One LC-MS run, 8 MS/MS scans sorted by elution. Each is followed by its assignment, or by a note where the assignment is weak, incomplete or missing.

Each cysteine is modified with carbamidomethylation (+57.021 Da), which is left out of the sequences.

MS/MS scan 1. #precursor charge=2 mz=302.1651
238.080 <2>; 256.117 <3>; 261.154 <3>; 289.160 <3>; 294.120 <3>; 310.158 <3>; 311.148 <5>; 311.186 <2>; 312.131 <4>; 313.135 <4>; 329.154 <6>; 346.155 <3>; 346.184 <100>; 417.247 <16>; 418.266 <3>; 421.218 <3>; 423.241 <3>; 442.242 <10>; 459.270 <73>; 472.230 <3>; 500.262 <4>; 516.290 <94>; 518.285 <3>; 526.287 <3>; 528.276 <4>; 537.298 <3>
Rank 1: no reliable match
Neutral mass: 602.316 Da

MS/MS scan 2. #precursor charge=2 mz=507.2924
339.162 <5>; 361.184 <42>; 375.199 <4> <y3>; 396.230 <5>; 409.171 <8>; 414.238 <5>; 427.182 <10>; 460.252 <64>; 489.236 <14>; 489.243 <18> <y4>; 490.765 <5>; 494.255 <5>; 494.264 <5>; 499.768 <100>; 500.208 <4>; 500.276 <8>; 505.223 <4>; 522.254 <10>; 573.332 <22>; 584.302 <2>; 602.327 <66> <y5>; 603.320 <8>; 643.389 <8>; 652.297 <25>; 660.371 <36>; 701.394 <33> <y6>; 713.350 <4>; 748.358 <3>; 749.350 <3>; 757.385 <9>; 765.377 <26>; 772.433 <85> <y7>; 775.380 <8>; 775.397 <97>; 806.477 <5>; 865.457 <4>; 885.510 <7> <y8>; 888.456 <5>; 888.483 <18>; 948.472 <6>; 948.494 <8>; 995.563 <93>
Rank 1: QLAVINAER
How sure: 95%
Elemental formula: C43H76N14O14 | Explained intensity: 24% | Neutral mass: 1012.570 Da | Order not shown by the fragments: A7-R9

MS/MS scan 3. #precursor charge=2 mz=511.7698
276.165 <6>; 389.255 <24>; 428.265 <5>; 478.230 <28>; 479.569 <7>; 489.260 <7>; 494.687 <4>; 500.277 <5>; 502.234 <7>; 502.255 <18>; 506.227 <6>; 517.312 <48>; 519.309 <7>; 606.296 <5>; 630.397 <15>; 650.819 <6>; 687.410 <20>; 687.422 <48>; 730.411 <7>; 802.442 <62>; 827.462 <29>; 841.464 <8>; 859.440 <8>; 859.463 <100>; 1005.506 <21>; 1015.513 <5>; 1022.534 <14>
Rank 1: no peptide assigned
Neutral mass: 1021.525 Da

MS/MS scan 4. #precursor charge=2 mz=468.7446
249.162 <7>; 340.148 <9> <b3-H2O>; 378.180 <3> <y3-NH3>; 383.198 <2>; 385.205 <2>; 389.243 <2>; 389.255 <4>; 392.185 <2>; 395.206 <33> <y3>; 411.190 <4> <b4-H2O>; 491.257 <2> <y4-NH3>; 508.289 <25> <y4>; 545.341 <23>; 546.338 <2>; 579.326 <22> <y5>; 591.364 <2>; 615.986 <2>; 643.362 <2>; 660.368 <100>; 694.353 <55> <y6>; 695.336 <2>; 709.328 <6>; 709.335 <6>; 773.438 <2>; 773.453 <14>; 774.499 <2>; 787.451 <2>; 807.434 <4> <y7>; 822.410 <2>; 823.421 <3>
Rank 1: ELDALGYR
How sure: 98%
Elemental formula: C41H65N11O14 | Explained intensity: 45% | Neutral mass: 935.475 Da | Order not shown by the fragments: G6-R8
Probably co-isolated: YIDGVLTR/2 at m/z 468.76, with 389.255 -> y3, 392.185 -> b3, 545.341 -> y5, 660.368 -> y6, 773.453 -> y7

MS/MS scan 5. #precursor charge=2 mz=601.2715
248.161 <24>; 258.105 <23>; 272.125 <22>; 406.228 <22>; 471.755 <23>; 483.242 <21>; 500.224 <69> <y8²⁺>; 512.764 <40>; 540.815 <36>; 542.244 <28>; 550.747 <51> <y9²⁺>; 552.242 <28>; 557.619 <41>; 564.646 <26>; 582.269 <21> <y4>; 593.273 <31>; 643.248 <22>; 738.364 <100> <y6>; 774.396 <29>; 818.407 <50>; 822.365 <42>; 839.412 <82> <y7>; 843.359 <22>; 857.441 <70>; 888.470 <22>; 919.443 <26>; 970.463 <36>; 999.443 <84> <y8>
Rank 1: TTCTGVEMFR
How sure: 95%
Elemental formula: C49H80N14O17S2 | Explained intensity: 37% | Neutral mass: 1200.528 Da | Order not shown by the fragments: G5-V6, E7-R10

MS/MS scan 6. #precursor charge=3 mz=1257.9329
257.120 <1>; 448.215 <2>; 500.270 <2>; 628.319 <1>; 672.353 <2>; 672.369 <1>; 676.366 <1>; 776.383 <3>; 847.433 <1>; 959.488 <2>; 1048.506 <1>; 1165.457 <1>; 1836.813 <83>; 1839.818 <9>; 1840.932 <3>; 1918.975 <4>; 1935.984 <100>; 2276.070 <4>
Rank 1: no confident match
Neutral mass: 3770.777 Da

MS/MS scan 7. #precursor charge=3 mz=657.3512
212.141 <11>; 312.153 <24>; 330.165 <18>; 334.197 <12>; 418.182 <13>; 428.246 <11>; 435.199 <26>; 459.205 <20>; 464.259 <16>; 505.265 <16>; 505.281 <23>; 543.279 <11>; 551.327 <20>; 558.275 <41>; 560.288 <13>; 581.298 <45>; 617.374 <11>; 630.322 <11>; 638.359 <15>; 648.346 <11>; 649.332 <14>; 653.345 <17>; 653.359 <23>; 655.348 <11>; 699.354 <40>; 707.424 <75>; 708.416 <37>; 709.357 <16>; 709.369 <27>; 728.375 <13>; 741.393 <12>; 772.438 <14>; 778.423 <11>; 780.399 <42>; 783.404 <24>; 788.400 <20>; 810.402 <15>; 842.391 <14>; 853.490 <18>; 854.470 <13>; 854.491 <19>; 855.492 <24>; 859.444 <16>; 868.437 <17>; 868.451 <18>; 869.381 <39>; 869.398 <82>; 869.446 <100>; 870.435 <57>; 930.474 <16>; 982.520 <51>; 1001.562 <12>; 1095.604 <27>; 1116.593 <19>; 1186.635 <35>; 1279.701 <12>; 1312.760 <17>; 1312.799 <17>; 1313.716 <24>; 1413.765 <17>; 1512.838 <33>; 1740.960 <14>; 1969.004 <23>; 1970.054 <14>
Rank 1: unknown
Neutral mass: 1969.032 Da

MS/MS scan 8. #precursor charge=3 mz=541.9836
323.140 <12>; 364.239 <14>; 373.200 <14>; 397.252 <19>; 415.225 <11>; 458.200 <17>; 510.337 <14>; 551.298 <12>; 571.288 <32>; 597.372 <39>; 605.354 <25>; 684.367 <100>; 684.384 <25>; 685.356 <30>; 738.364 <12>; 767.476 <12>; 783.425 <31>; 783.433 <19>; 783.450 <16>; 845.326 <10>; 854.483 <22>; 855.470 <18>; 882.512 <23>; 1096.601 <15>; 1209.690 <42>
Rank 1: unknown
Neutral mass: 1622.929 Da

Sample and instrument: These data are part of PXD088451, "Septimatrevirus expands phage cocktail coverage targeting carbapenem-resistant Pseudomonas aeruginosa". The enzyme used for digestion was trypsin. The spectra were recorded on timsTOF HT.